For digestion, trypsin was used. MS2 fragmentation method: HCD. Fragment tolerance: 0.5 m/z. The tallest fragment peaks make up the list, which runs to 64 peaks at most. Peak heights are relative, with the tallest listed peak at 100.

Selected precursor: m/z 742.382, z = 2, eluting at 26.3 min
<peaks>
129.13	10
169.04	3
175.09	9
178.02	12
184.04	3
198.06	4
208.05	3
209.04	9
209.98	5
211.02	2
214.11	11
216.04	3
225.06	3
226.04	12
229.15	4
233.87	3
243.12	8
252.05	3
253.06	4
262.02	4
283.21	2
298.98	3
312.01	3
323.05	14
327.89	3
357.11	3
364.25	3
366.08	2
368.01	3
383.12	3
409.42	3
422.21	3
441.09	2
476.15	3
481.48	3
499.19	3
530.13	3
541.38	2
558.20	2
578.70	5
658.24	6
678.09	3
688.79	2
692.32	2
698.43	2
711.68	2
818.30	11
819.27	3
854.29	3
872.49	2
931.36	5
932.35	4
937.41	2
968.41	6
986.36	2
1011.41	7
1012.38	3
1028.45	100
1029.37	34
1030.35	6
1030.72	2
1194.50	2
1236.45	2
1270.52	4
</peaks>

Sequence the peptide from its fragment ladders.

At charge 2+, a precursor m/z of 742.382 gives a neutral mass of 1482.749 Da.

The y ions, taken from the C-terminus, build up from water plus a proton (19.018):
y1 175.09: +156.07 = R
y2 312.01: +136.92 = H
y3 383.12: +71.11 = A
y4 530.13: +147.01 = F
y5 658.24: +128.11 = K/Q
y6 818.30: +160.06 = C(+57.02)
y7 931.36: +113.06 = L/I
y8 1028.45: +97.09 = P
y10 1270.52: +242.07 = a gap (could be E + L/I, or K/Q + N, in either order)
MH+ - last y ion: 213.24 = a gap (could be G + R, or N + V, in either order)

Combined: [213.24][242.07]PLC(+57.02)(K/Q)FAHR. These steps give only the mass of each gap. Mass does not tell L from I, so L stands for either.

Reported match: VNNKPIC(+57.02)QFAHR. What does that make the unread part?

213.24: VN, 213.111 by calculation
242.07: NK, 242.138 by calculation
Peptide mass: 1482.751 Da (calculated).

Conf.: 99%
Interpreted peaks: y1 175.09; b2 214.11; y2 312.01; y3-NH3 366.08; y3 383.12; y4 530.13; y9++ 578.70; y5 658.24; y6 818.30; y6 isotope 819.27; y7 931.36; b8-NH3 937.41; y8-NH3 1011.41; y8-NH3 isotope 1012.38; y8 1028.45; y8 isotope 1029.37; y10 1270.52